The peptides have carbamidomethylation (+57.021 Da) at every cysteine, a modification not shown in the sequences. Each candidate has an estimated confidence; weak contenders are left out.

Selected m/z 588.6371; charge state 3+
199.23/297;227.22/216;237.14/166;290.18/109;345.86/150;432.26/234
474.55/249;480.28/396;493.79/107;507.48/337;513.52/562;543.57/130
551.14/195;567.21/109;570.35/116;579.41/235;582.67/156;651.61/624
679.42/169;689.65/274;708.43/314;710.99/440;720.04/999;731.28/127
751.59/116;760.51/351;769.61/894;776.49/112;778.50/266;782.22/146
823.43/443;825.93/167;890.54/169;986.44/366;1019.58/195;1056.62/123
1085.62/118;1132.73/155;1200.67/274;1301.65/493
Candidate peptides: {"LIVHTDVYDEFKER": "99%"}
PTMs: none; Calculated mass: 1762.8890 Da; Error: +0.3 ppm; Share of listed intensity explained: 79%; Backbone bonds with an ion: 12 of 13; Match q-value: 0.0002; Precursor neutral mass: 1762.889 Da
Matched peaks:
199.23/297 "a2";227.22/216 "b2";237.14/166 "unassigned";290.18/109 "y4^2";345.86/150 "unassigned";432.26/234 "y3"
474.55/249 "unassigned";480.28/396 "y11^3";493.79/107 "y7^2";507.48/337 "unassigned";513.52/562 "y12^3";543.57/130 "y8^2"
551.14/195 "y13^3";567.21/109 "unassigned";570.35/116 "unassigned";579.41/235 "y4";582.67/156 "p-H2O^3";651.61/624 "y10^2"
679.42/169 "b6";689.65/274 "unassigned";708.43/314 "y5";710.99/440 "y11-H2O^2";720.04/999 "y11^2";731.28/127 "b12^2"
751.59/116 "unassigned";760.51/351 "b7-H2O or y12-H2O^2";769.61/894 "y12^2";776.49/112 "unassigned";778.50/266 "b7";782.22/146 "unassigned"
823.43/443 "y6";825.93/167 "y13^2";890.54/169 "unassigned";986.44/366 "y7";1019.58/195 "unassigned";1056.62/123 "b9"
1085.62/118 "y8";1132.73/155 "unassigned";1200.67/274 "y9";1301.65/493 "y10"

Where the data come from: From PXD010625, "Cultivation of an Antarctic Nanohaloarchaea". Sample details: run type: fraction series; organism: Candidatus Nanohaloarchaeum antarcticus with Halorubrum lacusprofundi (enrichment co-culture); material: cells (whole cell protein extract); extract: SDS-PAGE gel slice, in-gel trypsin digest; fraction: gel slice 95-175 kDa. Digestion enzyme: trypsin. Which instrument? Orbitrap Fusion Lumos. Fragment masses are of low resolution, good to about 0.5 m/z.